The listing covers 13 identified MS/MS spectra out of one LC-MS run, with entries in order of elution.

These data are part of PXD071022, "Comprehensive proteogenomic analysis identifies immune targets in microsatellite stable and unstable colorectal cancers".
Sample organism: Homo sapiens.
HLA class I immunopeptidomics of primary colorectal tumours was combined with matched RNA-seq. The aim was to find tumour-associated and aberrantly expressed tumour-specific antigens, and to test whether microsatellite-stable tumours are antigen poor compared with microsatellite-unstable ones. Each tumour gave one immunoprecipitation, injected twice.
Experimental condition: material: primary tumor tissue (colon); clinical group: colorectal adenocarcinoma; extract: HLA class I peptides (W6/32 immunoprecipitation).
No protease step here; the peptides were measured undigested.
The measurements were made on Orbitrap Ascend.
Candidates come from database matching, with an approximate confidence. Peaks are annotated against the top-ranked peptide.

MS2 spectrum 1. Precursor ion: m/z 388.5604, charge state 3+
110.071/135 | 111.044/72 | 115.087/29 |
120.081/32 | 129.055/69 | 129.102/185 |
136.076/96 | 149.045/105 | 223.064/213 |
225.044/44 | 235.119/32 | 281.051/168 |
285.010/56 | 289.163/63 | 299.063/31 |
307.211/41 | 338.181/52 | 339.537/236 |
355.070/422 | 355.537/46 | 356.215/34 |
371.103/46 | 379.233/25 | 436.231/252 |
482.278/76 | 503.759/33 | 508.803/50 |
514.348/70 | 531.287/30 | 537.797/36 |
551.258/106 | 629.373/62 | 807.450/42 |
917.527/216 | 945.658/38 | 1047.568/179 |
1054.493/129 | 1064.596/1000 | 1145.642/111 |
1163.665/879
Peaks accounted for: y3 +NRF (436.231), y4 +D (551.258), y6 +KK (807.450), y7 2+ +R (482.278), y8 +T (1064.596), y8 3+ (355.537), b5 2+ (307.211), y8-NH3 (1047.568), b6-NH3 2+ (356.215), precursor (1163.665), TRKK internal (514.348), Imm-F (120.081)
Rank 1: VTRKKDNRF
Confidence: high
PTMs: none
Formula: C50H86N18O14
Precursor mass error: +2.0 ppm
Backbone bonds with an ion: 5 of 8
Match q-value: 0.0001
Protein: Transcription elongation factor SPT5 (SUPT5H, O00267)
Species: Homo sapiens
Order taken from the database: N7-F9

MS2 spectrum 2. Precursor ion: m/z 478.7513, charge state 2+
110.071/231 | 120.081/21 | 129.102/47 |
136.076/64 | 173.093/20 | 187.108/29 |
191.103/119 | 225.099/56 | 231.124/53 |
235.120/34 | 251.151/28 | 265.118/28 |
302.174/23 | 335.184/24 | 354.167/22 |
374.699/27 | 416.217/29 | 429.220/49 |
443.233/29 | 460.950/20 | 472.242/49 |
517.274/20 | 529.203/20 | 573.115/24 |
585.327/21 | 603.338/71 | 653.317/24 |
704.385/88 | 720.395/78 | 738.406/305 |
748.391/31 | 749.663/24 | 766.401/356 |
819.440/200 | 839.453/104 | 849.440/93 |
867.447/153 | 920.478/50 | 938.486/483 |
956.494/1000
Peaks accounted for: y2 +TA (191.103), y3 +Y (354.167), y7 (819.440), b2 +HS (225.099), b5 +KHL (603.338), b5 2+ (302.174), b6 +Y (766.401), b7 +T (867.447), y2-H2O (173.093), b3-H2O (335.184), b4-H2O (472.242), b5-H2O (585.327), b6-H2O (748.391), b6-H2O 2+ (374.699), b7-H2O (849.440), a6 (738.406), a7 (839.453), precursor (956.494), Imm-H (110.071), Imm-Y (136.076)
Rank 1: HSKHLYTA
Confidence: high
PTMs: none
Formula: C43H65N13O12
Precursor mass error: +0.5 ppm
Backbone bonds with an ion: 5 of 7
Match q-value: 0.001
Protein: Thioredoxin domain-containing protein 5 (TXNDC5, Q8NBS9)
Species: Homo sapiens
Order taken from the database: K3-L5

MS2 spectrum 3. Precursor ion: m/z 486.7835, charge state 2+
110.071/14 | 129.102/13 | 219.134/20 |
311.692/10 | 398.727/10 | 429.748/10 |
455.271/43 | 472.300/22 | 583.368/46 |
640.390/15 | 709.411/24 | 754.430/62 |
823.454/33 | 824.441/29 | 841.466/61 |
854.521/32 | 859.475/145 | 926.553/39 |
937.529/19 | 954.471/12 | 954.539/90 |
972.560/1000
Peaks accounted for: y2 +SI (219.134), y8 (859.475), b4 (455.271), b5 +K (583.368), b6 +G (640.390), b7 +N (754.430), b8 +S (841.466), b6-H2O 2+ (311.692), b8-H2O (823.454), b8-NH3 (824.441), precursor (972.560)
Rank 1: IRNAKGNSI
Confidence: high
PTMs: none
Formula: C40H73N15O13
Precursor mass error: +1.3 ppm
Backbone bonds with an ion: 6 of 8
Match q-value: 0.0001
Protein: Arf-GAP with GTPase, ANK repeat and PH domain-containing protein 2 (AGAP2, Q99490)
Species: Homo sapiens
Order taken from the database: R2-A4

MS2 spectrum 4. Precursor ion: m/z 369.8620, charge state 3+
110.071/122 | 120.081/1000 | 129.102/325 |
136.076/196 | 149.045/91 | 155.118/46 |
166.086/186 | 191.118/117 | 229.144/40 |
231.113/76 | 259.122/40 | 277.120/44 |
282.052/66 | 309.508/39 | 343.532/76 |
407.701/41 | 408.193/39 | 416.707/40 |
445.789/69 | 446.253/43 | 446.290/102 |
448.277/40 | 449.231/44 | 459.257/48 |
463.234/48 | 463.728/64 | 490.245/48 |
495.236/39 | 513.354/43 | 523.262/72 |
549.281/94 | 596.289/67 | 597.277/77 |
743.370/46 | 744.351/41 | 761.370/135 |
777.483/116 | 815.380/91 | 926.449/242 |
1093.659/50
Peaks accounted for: y1 +F (166.086), y4 +RSN (523.262), y6 +TH (761.370), y8 2+ +AF (490.245), y6-H2O (743.370), y6-NH3 (744.351), b8-NH3 2+ (463.234), Imm-H (110.071), Imm-F (120.081)
Rank 1: KAFTHRSNF
Confidence: high
PTMs: none
Formula: C50H74N16O13
Precursor mass error: +1.8 ppm
Backbone bonds with an ion: 4 of 8
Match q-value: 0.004
Protein: Zinc finger protein 264 (ZNF264, O43296)
Species: Homo sapiens
Order taken from the database: A2-F3, T4-H5, R6-N8

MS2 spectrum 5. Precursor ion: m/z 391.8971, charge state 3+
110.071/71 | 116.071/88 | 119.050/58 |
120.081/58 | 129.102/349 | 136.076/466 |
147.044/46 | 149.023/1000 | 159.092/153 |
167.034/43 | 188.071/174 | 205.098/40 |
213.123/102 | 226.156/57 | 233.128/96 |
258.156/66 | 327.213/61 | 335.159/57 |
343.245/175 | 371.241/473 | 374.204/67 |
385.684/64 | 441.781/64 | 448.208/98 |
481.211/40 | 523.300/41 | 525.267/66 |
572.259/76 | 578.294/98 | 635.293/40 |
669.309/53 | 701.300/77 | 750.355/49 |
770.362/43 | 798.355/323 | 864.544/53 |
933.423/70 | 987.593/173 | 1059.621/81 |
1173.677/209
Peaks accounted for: y1 +W (205.098), y5 (578.294), b2 +RT (258.156), b3 +L (371.241), b8 2+ (441.781), b8-H2O (864.544), a3 (343.245), precursor (1173.677), GTKS internal (374.204), Imm-W (159.092)
Rank 1: RTLPKGTKSW
Confidence: high
PTMs: none
Formula: C53H88N16O14
Precursor mass error: +2.4 ppm
Backbone bonds with an ion: 5 of 9
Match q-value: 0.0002
Protein: Telomerase protein component 1 (TEP1, Q99973)
Species: Homo sapiens
Order taken from the database: R1-T2, P4-K5, G6-K8

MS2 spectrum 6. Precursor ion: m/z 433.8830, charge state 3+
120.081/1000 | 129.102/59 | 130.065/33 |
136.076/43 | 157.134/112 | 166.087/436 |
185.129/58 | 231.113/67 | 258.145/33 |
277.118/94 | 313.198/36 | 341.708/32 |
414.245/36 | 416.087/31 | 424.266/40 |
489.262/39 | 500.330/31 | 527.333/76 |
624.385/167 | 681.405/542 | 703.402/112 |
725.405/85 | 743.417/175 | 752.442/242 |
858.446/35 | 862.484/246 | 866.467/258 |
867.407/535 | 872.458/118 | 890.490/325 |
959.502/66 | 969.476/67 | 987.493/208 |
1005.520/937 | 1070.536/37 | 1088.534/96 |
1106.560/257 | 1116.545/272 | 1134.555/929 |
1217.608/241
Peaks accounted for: y1 +F (166.087), b4 (500.330), b7 +GGE (743.417), b8 +F (890.490), b9 +D (1005.520), b10 +E (1134.555), y2-H2O (277.118), b7-H2O (725.405), b9-H2O (987.493), b10-H2O (1116.545), a10 (1106.560), Imm-F (120.081)
Rank 1: RSKKGGEFDEF
Confidence: high
PTMs: none
Formula: C57H86N16O19
Precursor mass error: +1.3 ppm
Backbone bonds with an ion: 5 of 10
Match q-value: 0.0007
Protein: RNA polymerase-associated protein CTR9 homolog (CTR9, Q6PD62)
Species: Homo sapiens
Order taken from the database: R1-K4, G5-E7
Apparently also in the isolation window: LAGPLRPAA (2+), giving b2 (185.129), y3 (258.145), y4 (414.245), y5 (527.333), y6 (624.385), y7 (681.405), y8 (752.442)

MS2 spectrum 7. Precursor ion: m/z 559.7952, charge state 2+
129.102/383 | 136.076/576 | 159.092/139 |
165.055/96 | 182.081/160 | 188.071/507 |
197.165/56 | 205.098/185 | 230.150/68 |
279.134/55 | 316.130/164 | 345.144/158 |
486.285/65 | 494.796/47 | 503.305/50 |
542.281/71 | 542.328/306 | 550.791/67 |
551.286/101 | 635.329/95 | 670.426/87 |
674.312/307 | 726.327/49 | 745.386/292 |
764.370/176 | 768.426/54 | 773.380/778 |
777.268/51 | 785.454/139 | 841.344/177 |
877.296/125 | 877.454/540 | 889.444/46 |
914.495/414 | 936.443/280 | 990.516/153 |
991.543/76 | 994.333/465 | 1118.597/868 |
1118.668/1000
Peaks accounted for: y1 +W (205.098), y7 (889.444), b2 +KT (230.150), b6 (670.426), b7 +D (785.454), b8 +E (914.495), y2-H2O (316.130), b7-NH3 (768.426), precursor-H2O 2+ (550.791), precursor-NH3 2+ (551.286), Imm-W (159.092)
Rank 1: KTKAQLDEW
Confidence: high
PTMs: none
Formula: C50H79N13O16
Precursor mass error: -0.8 ppm
Backbone bonds with an ion: 4 of 8
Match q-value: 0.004
Protein: RNA-binding protein 25 (RBM25, P49756)
Species: Homo sapiens
Order taken from the database: K1-T2, K3-L6

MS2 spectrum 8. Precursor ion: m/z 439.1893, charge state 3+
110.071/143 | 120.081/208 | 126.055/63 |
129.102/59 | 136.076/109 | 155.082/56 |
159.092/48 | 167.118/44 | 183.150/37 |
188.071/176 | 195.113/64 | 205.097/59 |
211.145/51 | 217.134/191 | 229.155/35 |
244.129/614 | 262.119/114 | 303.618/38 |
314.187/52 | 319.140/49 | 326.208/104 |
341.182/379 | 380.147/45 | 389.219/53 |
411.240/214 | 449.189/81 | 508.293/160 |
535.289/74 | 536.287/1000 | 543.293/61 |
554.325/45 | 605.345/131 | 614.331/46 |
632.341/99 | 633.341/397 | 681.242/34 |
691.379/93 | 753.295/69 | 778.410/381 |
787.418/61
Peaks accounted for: y2 +HY (319.140), b5 2+ (303.618), b6 +F (753.295), Imm-H (110.071), Imm-F (120.081), Imm-Y (136.076)
Rank 1: HSDHEFLMHY
Confidence: fairly high
PTMs: none
Formula: C59H78N16O17S
Precursor mass error: +0.7 ppm
Backbone bonds with an ion: 3 of 9
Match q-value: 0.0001
Protein: Arylsulfatase L (ARSL, P51690)
Species: Homo sapiens
Order taken from the database: H1-E5, L7-M8, H9-Y10

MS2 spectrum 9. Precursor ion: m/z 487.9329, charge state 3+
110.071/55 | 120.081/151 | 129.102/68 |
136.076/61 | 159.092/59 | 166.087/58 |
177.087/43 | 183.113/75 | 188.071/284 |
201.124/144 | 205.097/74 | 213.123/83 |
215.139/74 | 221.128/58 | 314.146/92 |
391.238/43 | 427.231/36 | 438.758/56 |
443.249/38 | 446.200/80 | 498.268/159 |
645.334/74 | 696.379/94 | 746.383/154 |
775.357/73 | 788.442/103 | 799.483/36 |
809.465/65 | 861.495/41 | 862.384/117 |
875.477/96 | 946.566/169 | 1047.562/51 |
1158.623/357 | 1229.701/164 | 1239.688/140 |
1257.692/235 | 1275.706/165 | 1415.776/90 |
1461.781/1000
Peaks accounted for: y1 +W (205.097), b4 (446.200), b7 +LTD (775.357), b10 +RVK (1158.623), b11 +V (1257.692), y7-H2O 2+ (443.249), b3-NH3 (314.146), b11-H2O (1239.688), a11 (1229.701), precursor (1461.781), Imm-W (159.092)
Rank 1: RSSDLTDRVKVW
Confidence: fairly high
PTMs: none
Formula: C63H104N20O20
Precursor mass error: +2.3 ppm
Backbone bonds with an ion: 4 of 11
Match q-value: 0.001
Protein: Aquaporin-1 (AQP1, P29972)
Species: Homo sapiens
Order taken from the database: R1-D4, L5-D7, R8-K10

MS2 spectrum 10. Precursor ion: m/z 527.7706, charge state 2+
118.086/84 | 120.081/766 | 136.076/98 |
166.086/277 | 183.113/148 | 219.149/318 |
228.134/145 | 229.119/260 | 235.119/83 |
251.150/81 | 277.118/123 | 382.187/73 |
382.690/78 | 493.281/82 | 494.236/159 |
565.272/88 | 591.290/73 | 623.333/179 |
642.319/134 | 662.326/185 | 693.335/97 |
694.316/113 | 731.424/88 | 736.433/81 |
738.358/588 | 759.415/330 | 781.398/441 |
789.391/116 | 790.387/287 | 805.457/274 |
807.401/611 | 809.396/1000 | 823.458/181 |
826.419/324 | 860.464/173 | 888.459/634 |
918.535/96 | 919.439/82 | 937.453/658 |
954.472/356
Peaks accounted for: y1 +V (118.086), b3 +FPH (382.187), b5 +LQ (623.333), b6 +D (738.358), b7 +A (809.396), b8 +Q (937.453), y2-H2O (228.134), y2-NH3 (229.119), b8-H2O (919.439), a7 (781.398), HLQD internal (494.236), PHLQD internal (591.290), PHLQDA internal (662.326), Imm-F (120.081)
Rank 1: FPHLQDAQV
Confidence: high
PTMs: none
Formula: C48H71N13O14
Precursor mass error: +2.2 ppm
Backbone bonds with an ion: 5 of 8
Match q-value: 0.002
Protein: Exportin-1 (XPO1, O14980)
Species: Homo sapiens
Order taken from the database: F1-H3, L4-Q5

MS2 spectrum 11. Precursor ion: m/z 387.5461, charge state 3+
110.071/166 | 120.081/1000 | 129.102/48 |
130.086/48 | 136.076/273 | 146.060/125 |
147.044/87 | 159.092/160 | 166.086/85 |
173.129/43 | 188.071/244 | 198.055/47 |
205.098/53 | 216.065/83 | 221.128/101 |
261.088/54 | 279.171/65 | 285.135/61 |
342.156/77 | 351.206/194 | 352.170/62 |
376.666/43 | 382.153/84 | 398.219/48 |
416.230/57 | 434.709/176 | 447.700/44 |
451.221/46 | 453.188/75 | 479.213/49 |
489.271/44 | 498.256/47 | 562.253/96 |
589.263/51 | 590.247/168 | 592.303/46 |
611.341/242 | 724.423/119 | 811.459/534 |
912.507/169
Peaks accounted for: y1 +W (205.098), y2 +H (342.156), y3 +R (498.256), y4 +L (611.341), y5 +I (724.423), y6 +S (811.459), y7 +T (912.507), a2 (221.128), Imm-H (110.071), Imm-F (120.081), Imm-W (159.092)
Rank 1: FTTSILRHW
Confidence: high
PTMs: none
Formula: C55H81N15O13
Precursor mass error: +2.3 ppm
Backbone bonds with an ion: 7 of 8
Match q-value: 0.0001
Protein: Integrator complex subunit 3 (INTS3, Q68E01)
Species: Homo sapiens
Order taken from the database: F1-T2

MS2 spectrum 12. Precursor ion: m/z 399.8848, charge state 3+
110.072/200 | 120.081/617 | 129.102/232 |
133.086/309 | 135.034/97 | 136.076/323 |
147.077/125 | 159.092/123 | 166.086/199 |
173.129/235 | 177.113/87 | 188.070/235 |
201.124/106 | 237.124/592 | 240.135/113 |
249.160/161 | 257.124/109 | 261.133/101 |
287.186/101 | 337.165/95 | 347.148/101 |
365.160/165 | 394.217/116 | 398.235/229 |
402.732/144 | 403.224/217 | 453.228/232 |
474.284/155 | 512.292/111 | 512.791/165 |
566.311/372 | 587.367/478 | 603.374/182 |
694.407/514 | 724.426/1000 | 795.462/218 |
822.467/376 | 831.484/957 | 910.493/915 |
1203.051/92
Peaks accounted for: y3 +RLW (474.284), y4 +I (587.367), y5 +H (724.426), y6 +A (795.462), y6 2+ (398.235), y7 +D (910.493), y8 2+ +L (512.292), a2 (147.077), Imm-H (110.072), Imm-W (159.092)
Rank 1: SSLDAHIRLW
Confidence: high
PTMs: none
Formula: C54H84N16O15
Precursor mass error: +2.0 ppm
Backbone bonds with an ion: 6 of 9
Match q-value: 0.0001
Protein: Superkiller complex protein 8 (SKIC8, Q9GZS3)
Species: Homo sapiens
Order taken from the database: R8-W10
Apparently also in the isolation window: TYIQKIFRM (3+), giving y3 (453.228), y4 (566.311), y5 (694.407), y6 (822.467)

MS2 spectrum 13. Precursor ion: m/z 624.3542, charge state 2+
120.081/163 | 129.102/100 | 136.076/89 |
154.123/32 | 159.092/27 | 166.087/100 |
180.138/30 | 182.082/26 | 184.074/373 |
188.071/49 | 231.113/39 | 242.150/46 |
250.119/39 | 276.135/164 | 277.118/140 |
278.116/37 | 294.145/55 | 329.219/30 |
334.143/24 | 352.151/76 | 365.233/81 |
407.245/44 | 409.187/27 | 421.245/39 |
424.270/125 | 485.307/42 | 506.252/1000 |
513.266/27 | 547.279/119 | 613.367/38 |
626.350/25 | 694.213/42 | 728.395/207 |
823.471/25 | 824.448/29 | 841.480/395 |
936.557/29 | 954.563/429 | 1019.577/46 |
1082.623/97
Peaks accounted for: y1 +F (166.087), y2 +Q (294.145), b3 +KSL (329.219), b5 +GV (485.307), b6 +Q (613.367), b7 +D (728.395), b8 +L (841.480), b8 2+ (421.245), b9 +L (954.563), b10 +Q (1082.623), y2-H2O (276.135), y2-NH3 (277.118), b8-H2O (823.471), b8-NH3 (824.448), b9-H2O (936.557), LQ internal (242.150), Imm-F (120.081)
Rank 1: KSLGVQDLLQF
Confidence: high
PTMs: none
Formula: C57H94N14O17
Precursor mass error: +1.4 ppm
Backbone bonds with an ion: 7 of 10
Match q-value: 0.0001
Protein: Pre-mRNA-splicing factor ATP-dependent RNA helicase PRP16 (DHX38, Q92620)
Species: Homo sapiens
Order taken from the database: K1-L3, G4-V5